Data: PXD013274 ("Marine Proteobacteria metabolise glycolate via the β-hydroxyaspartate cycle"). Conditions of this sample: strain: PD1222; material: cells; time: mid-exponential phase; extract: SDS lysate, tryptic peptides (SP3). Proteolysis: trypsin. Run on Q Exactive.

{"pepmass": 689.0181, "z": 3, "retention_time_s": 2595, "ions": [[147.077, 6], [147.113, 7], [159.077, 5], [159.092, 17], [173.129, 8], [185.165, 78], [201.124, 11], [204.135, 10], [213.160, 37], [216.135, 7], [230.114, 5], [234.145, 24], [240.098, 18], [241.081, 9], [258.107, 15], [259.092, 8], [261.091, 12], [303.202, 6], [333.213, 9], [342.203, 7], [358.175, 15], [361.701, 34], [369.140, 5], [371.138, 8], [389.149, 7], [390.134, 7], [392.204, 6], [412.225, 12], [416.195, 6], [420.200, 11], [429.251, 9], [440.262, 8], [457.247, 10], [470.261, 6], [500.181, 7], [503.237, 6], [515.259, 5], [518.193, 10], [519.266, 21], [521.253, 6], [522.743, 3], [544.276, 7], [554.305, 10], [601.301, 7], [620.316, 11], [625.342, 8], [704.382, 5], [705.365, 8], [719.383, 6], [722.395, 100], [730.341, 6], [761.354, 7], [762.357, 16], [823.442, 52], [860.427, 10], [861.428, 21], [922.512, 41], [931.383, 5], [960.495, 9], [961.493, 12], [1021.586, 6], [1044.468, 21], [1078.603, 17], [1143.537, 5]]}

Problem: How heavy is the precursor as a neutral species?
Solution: 2064.032 Da, the result of (m/z minus 1.00728) times 3.

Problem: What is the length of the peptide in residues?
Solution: Peptide length = 19 residues.

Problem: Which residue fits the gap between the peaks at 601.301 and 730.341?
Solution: The gap comes to 129.040. The residue that fits is glutamate (E), residue mass 129.043.

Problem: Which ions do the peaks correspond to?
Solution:
  147.113 y1
  204.135 y2
  303.202 y3
  440.262 y4
  554.305 y5
  625.342 y6
  722.395 y7
  361.701 y7 2+
  823.442 y8
  412.225 y8 2+
  922.512 y9
  1021.586 y10
  1078.603 y11
  213.160 b2
  342.203 b3
  470.261 b4
  601.301 b5
  730.341 b6
  1044.468 b9
  1143.537 b10
  705.365 y7-NH3
  185.165 a2
  173.129 VT-CO internal
  201.124 VT internal
  240.098 EQ-H2O internal
  241.081 EE-H2O internal
  258.107 EQ internal
  259.092 EE internal
  261.091 ME internal
  371.138 EQM-H2O internal
  389.149 EQM internal
  390.134 MEE internal
  420.200 PANH internal
  518.193 EQME internal
  519.266 PANHV internal

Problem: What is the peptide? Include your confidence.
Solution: LVEQMEEQGVVTPANHVGK
Confidence: 99%
Probable co-eluting peptide: TGAWVVGNAGDATR, 2+, precursor 687.84. Ions: b2 159.077, b3 230.114, b4 416.195, b5 515.259, y8 761.354, y9 860.427